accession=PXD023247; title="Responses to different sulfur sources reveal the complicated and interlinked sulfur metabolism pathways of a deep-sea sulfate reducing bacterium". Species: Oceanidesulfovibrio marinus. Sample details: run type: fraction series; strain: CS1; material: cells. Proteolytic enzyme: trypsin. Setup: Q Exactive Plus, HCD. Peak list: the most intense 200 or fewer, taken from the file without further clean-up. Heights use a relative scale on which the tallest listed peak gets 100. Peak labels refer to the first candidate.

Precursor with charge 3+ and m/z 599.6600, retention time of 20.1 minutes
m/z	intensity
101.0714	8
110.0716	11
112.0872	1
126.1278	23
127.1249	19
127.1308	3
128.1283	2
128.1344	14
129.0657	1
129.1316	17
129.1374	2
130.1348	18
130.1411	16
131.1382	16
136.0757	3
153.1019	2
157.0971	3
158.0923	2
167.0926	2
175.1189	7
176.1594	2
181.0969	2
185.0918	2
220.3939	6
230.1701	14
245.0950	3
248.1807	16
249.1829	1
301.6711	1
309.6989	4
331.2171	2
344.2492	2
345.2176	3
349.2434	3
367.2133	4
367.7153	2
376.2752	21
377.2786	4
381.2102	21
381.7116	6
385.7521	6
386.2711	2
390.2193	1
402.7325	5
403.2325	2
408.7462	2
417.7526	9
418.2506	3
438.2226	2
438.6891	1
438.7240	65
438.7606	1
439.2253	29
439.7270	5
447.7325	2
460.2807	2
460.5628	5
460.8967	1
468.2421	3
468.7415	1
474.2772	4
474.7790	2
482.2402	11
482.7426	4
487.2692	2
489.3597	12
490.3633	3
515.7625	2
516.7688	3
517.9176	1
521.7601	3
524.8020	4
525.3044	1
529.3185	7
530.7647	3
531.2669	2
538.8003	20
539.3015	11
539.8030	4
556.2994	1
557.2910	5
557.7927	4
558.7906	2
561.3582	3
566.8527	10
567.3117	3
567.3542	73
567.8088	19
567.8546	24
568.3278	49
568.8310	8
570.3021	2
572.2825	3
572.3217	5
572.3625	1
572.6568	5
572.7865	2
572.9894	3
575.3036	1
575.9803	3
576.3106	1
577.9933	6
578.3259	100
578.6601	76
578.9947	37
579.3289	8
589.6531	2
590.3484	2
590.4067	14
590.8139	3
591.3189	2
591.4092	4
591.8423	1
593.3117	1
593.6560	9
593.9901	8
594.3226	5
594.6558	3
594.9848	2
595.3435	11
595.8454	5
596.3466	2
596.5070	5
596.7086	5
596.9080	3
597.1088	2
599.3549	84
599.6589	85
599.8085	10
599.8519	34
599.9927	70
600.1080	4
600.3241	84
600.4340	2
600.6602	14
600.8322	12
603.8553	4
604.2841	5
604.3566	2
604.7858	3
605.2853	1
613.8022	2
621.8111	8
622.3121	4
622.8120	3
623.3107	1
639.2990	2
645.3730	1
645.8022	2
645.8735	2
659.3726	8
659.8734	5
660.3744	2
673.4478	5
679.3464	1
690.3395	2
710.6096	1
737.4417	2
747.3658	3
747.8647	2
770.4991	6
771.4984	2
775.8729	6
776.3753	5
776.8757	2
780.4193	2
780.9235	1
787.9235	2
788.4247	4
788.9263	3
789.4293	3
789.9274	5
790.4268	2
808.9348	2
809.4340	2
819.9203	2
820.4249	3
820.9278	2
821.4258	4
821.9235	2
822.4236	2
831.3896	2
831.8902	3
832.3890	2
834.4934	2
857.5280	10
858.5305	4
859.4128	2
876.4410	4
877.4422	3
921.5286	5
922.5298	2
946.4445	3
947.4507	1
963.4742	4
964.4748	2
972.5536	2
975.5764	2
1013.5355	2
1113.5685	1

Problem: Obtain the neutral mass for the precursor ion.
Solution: The calculation (m/z − 1.00728) × 3 returns 1795.958 Da.

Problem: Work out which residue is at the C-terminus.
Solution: K, that is, lysine.

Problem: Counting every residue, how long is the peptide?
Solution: Length: 11 residues.

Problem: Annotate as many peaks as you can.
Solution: 376.2752 is y1; 489.3597 is y2; 590.4067 is y3; 737.4417 is y4; 834.4934 is y5; 417.7526 is y5 2+; 921.5286 is y6; 386.2711 is b1; 381.2102 is b4 2+; 876.4410 is b5; 438.7240 is b5 2+; 963.4742 is b6; 482.2402 is b6 2+; 530.7647 is b7 2+; 604.2841 is b8 2+; 673.4478 is y4-CH4SO; 770.4991 is y5-CH4SO; 385.7521 is y5-CH4SO 2+; 408.7462 is y5-H2O 2+; 857.5280 is y6-CH4SO; 972.5536 is y7-CH4SO; 859.4128 is b5-NH3; 946.4445 is b6-NH3; 521.7601 is b7-H2O 2+; 645.8022 is b9-H2O 2+; 578.3259 is prec-CH4SO 3+; 593.6560 is prec-H2O 3+; 599.6589 is prec 3+; 112.0872 is immonium R-NH3; 136.0757 is immonium Y; 230.1701 is intact tag; 126.1278 is reporter; 127.1249 is reporter; 127.1308 is reporter; 128.1283 is reporter; 128.1344 is reporter; 129.1316 is reporter; 129.1374 is reporter; 130.1348 is reporter; 130.1411 is reporter; 131.1382 is reporter; 377.2786 is y1 M+1; 381.7116 is b4 2+ M+1; 418.2506 is y5 2+ M+1; 439.2253 is b5 2+ M+1; 439.7270 is b5 2+ M+2; 482.7426 is b6 2+ M+1; 490.3633 is y2 M+1; 531.2669 is b7 2+ M+1; 578.6601 is prec-CH4SO 3+ M+1; 578.9947 is prec-CH4SO 3+ M+2; 579.3289 is prec-CH4SO 3+ M+3; 591.4092 is y3 M+1; 593.9901 is prec-H2O 3+ M+1; 594.3226 is prec-H2O 3+ M+2; 594.6558 is prec-H2O 3+ M+3; 599.9927 is prec 3+ M+1; 600.3241 is prec 3+ M+2; 600.6602 is prec 3+ M+3; 604.7858 is b8 2+ M+1; 605.2853 is b8 2+ M+2; 771.4984 is y5-CH4SO M+1; 858.5305 is y6-CH4SO M+1; 877.4422 is b5 M+1; 922.5298 is y6 M+1; 947.4507 is b6-NH3 M+1; 964.4748 is b6 M+1

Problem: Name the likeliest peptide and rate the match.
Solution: (tmt)-RPYDDSPM(ox)TLK(tmt), probability 99%

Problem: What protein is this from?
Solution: Uncharacterized protein (DQK91_08525, A0A6P1ZIW0), residues 39 to 49.